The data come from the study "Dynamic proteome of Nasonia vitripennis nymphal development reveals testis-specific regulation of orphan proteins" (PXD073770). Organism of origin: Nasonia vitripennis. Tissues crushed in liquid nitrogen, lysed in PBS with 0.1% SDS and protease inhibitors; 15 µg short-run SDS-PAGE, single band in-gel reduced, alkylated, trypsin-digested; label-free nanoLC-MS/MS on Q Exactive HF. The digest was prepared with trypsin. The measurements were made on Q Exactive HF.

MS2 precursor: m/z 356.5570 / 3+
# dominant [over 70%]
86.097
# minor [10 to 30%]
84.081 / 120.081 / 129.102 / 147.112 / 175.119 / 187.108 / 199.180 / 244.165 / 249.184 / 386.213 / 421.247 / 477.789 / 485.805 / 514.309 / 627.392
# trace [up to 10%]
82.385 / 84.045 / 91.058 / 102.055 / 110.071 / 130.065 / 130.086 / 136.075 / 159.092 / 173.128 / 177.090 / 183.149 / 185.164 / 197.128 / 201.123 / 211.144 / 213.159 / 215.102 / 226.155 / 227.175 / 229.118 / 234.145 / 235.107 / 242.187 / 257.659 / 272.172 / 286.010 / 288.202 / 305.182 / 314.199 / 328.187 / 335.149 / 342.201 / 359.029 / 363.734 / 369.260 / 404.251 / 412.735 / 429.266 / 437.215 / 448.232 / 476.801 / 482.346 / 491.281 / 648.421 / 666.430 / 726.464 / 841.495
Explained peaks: [(175.12, "y1 +R"), (272.17, "y2 +P"), (386.21, "y3 +N"), (514.31, "y4 +K"), (257.66, "y4++"), (627.39, "y5 +L"), (314.20, "y5++"), (726.46, "y6 +V"), (363.73, "y6++"), (841.50, "y7 +D"), (421.25, "y7++"), (477.79, "y8++ +I"), (227.18, "b2 +LI"), (342.20, "b3 +D"), (412.74, "y7-NH3++"), (199.18, "a2"), (187.11, "internal-DV-CO"), (201.12, "internal-ID-CO"), (215.10, "internal-DV"), (229.12, "internal-ID"), (242.19, "internal-LK"), (328.19, "internal-IDV"), (84.08, "Imm-K-NH3"), (86.10, "Imm-L/I")]
Sequences that fit:
1. LIDVLKNPR (prob. 99%)
Precursor error: -0.7 ppm
Explained intensity: 60%
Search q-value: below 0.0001
Protein match: coproporphyrinogen oxidase (100119936, A0A7M7IUB3)
Residues: 373-381
Organism: Nasonia vitripennis
Neutral mass: 1066.649 Da
Order taken from the database: none
Probable co-eluting peptide: VLRLPSVASK (3+), giving y1 147.11, b2 213.16, y2 234.15, y3 305.18, b3 369.26, y4 404.25, b4 482.35, y5 491.28, b6 666.43